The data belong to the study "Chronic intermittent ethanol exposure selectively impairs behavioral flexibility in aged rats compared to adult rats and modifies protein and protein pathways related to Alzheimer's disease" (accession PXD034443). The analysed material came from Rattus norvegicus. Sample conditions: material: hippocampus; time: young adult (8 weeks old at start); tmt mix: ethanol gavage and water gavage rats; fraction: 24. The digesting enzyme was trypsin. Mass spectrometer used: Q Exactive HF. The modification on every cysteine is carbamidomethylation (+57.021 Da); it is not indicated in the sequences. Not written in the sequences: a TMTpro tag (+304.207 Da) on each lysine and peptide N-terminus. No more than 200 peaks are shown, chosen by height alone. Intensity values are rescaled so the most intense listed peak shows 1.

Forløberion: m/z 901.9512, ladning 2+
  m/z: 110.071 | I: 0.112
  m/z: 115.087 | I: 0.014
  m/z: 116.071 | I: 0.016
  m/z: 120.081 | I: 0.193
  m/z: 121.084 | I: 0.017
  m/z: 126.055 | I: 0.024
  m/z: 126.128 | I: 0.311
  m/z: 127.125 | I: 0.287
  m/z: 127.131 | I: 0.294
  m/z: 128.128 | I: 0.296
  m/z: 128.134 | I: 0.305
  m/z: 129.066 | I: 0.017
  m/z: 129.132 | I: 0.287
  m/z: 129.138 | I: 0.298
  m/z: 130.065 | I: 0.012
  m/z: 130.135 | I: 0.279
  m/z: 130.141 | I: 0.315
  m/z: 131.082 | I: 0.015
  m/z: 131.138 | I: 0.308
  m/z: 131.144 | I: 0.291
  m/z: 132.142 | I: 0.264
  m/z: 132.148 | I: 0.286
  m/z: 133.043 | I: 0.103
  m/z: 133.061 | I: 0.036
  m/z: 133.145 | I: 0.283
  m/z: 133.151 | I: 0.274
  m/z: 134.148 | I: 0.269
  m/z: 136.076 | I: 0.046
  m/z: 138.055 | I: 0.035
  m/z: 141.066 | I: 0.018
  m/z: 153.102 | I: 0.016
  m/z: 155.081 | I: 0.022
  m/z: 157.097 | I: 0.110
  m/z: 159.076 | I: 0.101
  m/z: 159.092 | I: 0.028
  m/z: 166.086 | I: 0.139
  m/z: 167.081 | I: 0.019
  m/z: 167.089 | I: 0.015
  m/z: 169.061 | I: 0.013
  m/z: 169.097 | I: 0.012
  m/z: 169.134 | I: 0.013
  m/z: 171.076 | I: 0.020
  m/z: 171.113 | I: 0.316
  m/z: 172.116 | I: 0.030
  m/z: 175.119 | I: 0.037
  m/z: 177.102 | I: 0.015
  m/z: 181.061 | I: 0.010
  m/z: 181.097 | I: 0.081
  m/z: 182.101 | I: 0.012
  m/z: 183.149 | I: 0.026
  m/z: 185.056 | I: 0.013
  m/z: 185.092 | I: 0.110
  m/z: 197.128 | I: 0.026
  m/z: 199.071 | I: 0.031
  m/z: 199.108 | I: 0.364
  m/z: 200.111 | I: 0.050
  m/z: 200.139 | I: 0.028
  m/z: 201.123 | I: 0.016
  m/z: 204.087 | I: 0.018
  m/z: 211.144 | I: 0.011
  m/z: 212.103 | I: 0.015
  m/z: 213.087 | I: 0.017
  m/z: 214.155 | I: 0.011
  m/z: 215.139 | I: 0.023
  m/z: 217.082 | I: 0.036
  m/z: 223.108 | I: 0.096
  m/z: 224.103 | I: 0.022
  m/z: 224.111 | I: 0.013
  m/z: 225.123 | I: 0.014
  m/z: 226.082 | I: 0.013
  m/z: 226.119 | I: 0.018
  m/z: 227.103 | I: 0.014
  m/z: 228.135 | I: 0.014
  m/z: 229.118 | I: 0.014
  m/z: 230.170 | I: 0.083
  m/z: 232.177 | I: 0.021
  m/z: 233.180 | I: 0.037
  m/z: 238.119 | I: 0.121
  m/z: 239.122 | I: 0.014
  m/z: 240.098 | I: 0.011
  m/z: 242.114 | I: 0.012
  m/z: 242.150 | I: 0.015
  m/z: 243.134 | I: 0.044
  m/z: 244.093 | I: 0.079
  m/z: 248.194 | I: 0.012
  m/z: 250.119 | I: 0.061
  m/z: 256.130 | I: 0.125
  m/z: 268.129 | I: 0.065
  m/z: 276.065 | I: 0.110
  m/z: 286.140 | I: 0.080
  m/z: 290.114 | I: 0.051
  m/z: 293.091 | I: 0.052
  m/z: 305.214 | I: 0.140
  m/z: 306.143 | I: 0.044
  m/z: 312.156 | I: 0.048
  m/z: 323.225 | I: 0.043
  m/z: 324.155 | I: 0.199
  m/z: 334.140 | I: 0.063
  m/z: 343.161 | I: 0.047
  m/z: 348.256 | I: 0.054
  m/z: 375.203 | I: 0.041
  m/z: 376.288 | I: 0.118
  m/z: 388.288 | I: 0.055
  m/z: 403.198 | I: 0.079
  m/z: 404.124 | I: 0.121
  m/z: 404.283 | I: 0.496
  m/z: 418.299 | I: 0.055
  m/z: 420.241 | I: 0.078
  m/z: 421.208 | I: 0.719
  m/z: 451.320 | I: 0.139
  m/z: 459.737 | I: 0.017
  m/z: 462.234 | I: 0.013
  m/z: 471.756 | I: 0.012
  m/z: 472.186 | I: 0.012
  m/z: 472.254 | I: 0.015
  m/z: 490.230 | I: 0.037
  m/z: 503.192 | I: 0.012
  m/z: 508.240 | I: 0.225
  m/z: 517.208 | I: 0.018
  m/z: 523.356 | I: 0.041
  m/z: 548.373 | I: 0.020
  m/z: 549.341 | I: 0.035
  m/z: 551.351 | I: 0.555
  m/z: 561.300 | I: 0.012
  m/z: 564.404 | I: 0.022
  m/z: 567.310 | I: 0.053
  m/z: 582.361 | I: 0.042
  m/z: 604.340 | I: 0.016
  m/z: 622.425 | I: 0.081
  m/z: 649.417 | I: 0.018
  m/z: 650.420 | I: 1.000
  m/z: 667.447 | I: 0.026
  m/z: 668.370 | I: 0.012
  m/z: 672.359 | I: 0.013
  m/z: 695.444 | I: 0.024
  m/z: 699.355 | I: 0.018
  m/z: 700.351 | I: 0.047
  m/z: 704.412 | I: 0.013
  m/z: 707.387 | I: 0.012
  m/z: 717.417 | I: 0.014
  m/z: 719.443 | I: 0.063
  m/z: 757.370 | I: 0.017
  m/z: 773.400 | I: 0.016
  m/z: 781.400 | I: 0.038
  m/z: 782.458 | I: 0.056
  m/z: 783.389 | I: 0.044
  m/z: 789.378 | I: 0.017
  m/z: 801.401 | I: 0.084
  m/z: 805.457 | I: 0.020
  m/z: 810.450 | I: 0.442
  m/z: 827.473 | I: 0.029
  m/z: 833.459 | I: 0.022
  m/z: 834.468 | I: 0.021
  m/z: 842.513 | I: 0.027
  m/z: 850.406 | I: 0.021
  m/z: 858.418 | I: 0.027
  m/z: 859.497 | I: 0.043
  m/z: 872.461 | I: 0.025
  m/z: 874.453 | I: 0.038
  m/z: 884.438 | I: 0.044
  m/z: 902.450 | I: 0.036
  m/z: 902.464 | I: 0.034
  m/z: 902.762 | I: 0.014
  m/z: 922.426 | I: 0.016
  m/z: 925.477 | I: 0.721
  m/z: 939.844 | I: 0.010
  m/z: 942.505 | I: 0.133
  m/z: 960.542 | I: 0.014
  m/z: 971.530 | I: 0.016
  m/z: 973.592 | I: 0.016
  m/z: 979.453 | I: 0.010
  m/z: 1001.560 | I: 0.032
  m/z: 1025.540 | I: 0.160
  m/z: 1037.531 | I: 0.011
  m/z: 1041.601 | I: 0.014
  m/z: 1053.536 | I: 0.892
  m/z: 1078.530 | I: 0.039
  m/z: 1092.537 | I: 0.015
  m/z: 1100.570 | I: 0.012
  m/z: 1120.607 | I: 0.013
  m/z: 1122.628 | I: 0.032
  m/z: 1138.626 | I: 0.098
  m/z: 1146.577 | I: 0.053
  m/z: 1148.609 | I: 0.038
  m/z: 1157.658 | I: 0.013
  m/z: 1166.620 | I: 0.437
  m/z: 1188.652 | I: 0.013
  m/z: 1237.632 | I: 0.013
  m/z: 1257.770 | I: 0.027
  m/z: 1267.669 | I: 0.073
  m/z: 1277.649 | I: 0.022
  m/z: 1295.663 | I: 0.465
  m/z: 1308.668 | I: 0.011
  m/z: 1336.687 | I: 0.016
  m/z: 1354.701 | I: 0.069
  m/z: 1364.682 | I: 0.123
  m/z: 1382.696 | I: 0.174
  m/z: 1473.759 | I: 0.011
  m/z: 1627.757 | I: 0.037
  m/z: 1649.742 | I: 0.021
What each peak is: 166.086 = y1, 223.108 = y2, 324.155 = y3, 421.208 = y4, 508.240 = y5, 404.283 = b1, 551.351 = b2, 650.420 = b3, 810.450 = b4, 925.477 = b5, 1053.536 = b6, 1166.620 = b7, 1295.663 = b8, 1382.696 = b9, 306.143 = y3-18, 403.198 = y4-18, 490.230 = y5-18, 1148.609 = b7-18, 1277.649 = b8-18, 1364.682 = b9-18, 376.288 = a1, 523.356 = a2, 622.425 = a3, 782.458 = a4, 1025.540 = a6, 1138.626 = a7, 1267.669 = a8, 1354.701 = a9, 131.082 = int TG-28, 141.066 = int TG-18, 157.097 = int SP-28, 159.076 = int TG, 167.081 = int SP-18, 171.113 = int PT-28, 181.097 = int PT-18, 185.092 = int SP, 199.071 = int ES-18, 199.108 = int PT, 214.155 = int QL-28, 215.139 = int LE-28, 217.082 = int ES, 225.123 = int LE-18, 238.119 = int PTG-18, 242.150 = int QL, 243.134 = int LE, 244.093 = int DQ, 256.130 = int PTG, 268.129 = int SPT-18, 276.065 = int CD, 286.140 = int SPT, 343.161 = int SPTG, 404.124 = int CDQ, 503.192 = int VCDQ, 517.208 = int CDQL, 120.081 = immonium F, 133.043 = immonium C(cam), 305.214 = cleaved tag, 126.128 = reporter ion, 127.125 = reporter ion, 127.131 = reporter ion, 128.128 = reporter ion, 128.134 = reporter ion, 129.132 = reporter ion, 129.138 = reporter ion, 130.135 = reporter ion, 130.141 = reporter ion, 131.138 = reporter ion, 131.144 = reporter ion, 132.142 = reporter ion, 132.148 = reporter ion, 133.145 = reporter ion, 133.151 = reporter ion, 134.148 = reporter ion, 121.084 = immonium F isotope, 167.089 = y1 isotope, 172.116 = int PT-28 isotope, 182.101 = int PT-18 isotope, 200.111 = int PT isotope, 224.111 = y2 isotope, 239.122 = int PTG-18 isotope
Call: VFVCDQLESPTGF [0.99]
PTMs: only the fixed ones
Molecular formula: C75[13C]7H124N16[15N]2O25S
Calculated monoisotopic mass: 1801.8881 Da
Cleavages seen: 12 of 12